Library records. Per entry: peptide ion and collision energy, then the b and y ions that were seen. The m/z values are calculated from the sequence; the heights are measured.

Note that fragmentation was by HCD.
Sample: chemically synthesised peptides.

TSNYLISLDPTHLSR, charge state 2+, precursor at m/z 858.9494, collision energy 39
m=175.119 h=10 = y1+
m=189.087 h=5 = b2+
m=262.151 h=4 = y2+
m=303.130 h=9 = b3+
m=375.235 h=4 = y3+
m=466.193 h=9 = b4+
m=512.294 h=3 = y4+
m=579.277 h=5 = b5+
m=710.394 h=100 = y6+
m=825.421 h=4 = y7+
m=938.505 h=3 = y8+
m=1025.537 h=17 = y9+
m=1138.621 h=14 = y10+
m=1251.706 h=6 = y11+

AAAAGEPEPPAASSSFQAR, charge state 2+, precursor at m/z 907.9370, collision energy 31
m=143.081 h=7 = b2+
m=175.119 h=3 = y1+
m=214.119 h=21 = b3+
m=246.156 h=2 = y2+
m=285.156 h=8 = b4+
m=342.177 h=10 = b5+
m=374.215 h=2 = y3+
m=471.220 h=22 = b6+
m=511.257 h=8 = y10++
m=521.283 h=2 = y4+
m=559.783 h=100 = y11++
m=568.273 h=2 = b7+
m=608.315 h=2 = y5+
m=672.831 h=7 = y13++
m=695.347 h=4 = y6+
m=697.315 h=5 = b8+
m=737.352 h=1 = y14++
m=782.379 h=8 = y7+
m=853.416 h=6 = y8+
m=891.421 h=1 = b10+
m=924.453 h=3 = y9+
m=1021.506 h=12 = y10+
m=1118.559 h=62 = y11+
m=1247.601 h=4 = y12+
m=1344.654 h=77 = y13+
m=1473.697 h=3 = y14+
m=1530.718 h=7 = y15+

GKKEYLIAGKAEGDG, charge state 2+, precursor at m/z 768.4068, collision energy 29
m=186.124 h=46 = b2+
m=191.066 h=8 = y2+
m=248.088 h=9 = y3+
m=314.219 h=25 = b3+
m=377.130 h=6 = y4+
m=443.261 h=44 = b4+
m=448.167 h=16 = y5+
m=544.827 h=4 = b10++
m=576.262 h=19 = y6+
m=580.345 h=20 = b11++
m=606.325 h=33 = b5+
m=633.284 h=61 = y7+
m=644.867 h=56 = b12++
m=673.377 h=16 = b13++
m=675.849 h=58 = y13++
m=704.321 h=100 = y8+
m=719.409 h=45 = b6+
m=730.891 h=57 = b14++
m=739.896 h=8 = y14++
m=817.405 h=63 = y9+
m=832.493 h=57 = b7+
m=903.530 h=29 = b8+
m=930.489 h=33 = y10+
m=960.551 h=9 = b9+
m=1088.646 h=16 = b10+
m=1093.552 h=43 = y11+
m=1159.683 h=7 = b11+
m=1222.595 h=33 = y12+
m=1350.690 h=8 = y13+

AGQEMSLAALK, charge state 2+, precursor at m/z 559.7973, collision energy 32
m=129.066 h=44 = b2+
m=147.113 h=57 = y1+
m=257.124 h=44 = b3+
m=260.197 h=44 = y2+
m=331.234 h=40 = y3+
m=367.217 h=6 = y7++
m=386.167 h=19 = b4+
m=402.271 h=47 = y4+
m=495.768 h=3 = y9++
m=515.355 h=27 = y5+
m=524.279 h=6 = y10++
m=602.387 h=99 = y6+
m=733.428 h=93 = y7+
m=788.361 h=3 = b8+
m=862.470 h=100 = y8+
m=990.529 h=7 = y9+
m=1047.550 h=9 = y10+

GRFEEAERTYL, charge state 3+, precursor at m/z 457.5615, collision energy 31
m=132.102 h=99 = y1+
m=214.130 h=39 = b2+
m=361.198 h=31 = b3+
m=488.236 h=89 = b8++
m=490.241 h=100 = b4+
m=538.760 h=72 = b9++
m=552.314 h=26 = y4+
m=619.283 h=70 = b5+
m=620.291 h=81 = b10++
m=681.357 h=95 = y5+
m=752.394 h=67 = y6+

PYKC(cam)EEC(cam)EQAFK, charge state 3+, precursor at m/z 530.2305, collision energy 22
m=147.113 h=25 = y1+
m=247.142 h=1 = y4++
m=261.123 h=12 = b2+
m=275.128 h=4 = b4++
m=294.181 h=14 = y2+
m=339.649 h=7 = b5++
m=365.218 h=9 = y3+
m=389.218 h=3 = b3+
m=391.679 h=7 = y6++
m=404.171 h=28 = b6++
m=456.200 h=3 = y7++
m=484.186 h=15 = b7++
m=493.277 h=12 = y4+
m=548.707 h=18 = b8++
m=600.737 h=5 = y9++
m=612.737 h=11 = b9++
m=622.320 h=15 = y5+
m=648.255 h=28 = b10++
m=664.784 h=60 = y10++
m=678.292 h=3 = b5+
m=721.789 h=16 = b11++
m=746.316 h=100 = y11++
m=782.350 h=26 = y6+
m=807.334 h=3 = b6+
m=911.393 h=5 = y7+
m=1040.435 h=1 = y8+
m=1096.407 h=1 = b8+
m=1200.466 h=4 = y9+

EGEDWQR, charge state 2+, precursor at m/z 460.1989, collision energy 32
m=175.119 h=66 = y1+
m=187.071 h=13 = b2+
m=302.646 h=1 = y4++
m=303.178 h=99 = y2+
m=489.257 h=100 = y3+
m=604.284 h=88 = y4+
m=733.326 h=21 = y5+
m=790.348 h=23 = y6+

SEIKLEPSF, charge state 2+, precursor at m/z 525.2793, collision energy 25
m=166.086 h=95 = y1+
m=217.082 h=100 = b2+
m=253.118 h=21 = y2+
m=330.166 h=12 = b3+
m=350.171 h=86 = y3+
m=350.697 h=2 = b6++
m=399.224 h=23 = b7++
m=417.242 h=2 = y7++
m=442.740 h=13 = b8++
m=458.261 h=5 = b4+
m=479.214 h=4 = y4+
m=481.763 h=1 = y8++
m=571.345 h=13 = b5+
m=592.298 h=2 = y5+
m=700.388 h=86 = b6+
m=720.393 h=29 = y6+
m=797.440 h=10 = b7+
m=833.477 h=70 = y7+
m=884.472 h=54 = b8+
m=962.519 h=1 = y8+

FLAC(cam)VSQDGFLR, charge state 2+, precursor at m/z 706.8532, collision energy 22
m=175.119 h=11 = y1+
m=261.160 h=69 = b2+
m=288.203 h=10 = y2+
m=332.197 h=35 = b3+
m=435.271 h=4 = y3+
m=461.243 h=1 = y8++
m=492.228 h=20 = b4+
m=492.293 h=14 = y4+
m=541.258 h=19 = y9++
m=576.777 h=66 = y10++
m=591.296 h=30 = b5+
m=607.320 h=19 = y5+
m=633.319 h=12 = y11++
m=678.328 h=6 = b6+
m=735.378 h=18 = y6+
m=806.387 h=5 = b7+
m=822.410 h=100 = y7+
m=921.479 h=39 = y8+
m=978.435 h=2 = b9+
m=1081.510 h=37 = y9+
m=1125.503 h=3 = b10+
m=1152.547 h=57 = y10+
m=1238.587 h=3 = b11+
m=1265.631 h=1 = y11+

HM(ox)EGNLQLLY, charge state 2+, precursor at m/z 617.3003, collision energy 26
m=182.081 h=16 = y1+
m=285.102 h=2 = b2+
m=293.108 h=1 = b5++
m=295.165 h=33 = y2+
m=349.650 h=26 = b6++
m=408.249 h=4 = y3+
m=413.679 h=70 = b7++
m=470.221 h=73 = b8++
m=471.166 h=1 = b4+
m=526.763 h=8 = b9++
m=536.308 h=2 = y4+
m=585.209 h=13 = b5+
m=649.392 h=1 = y5+
m=698.293 h=13 = b6+
m=820.456 h=3 = y7+
m=826.351 h=92 = b7+
m=939.435 h=100 = b8+
m=1052.519 h=12 = b9+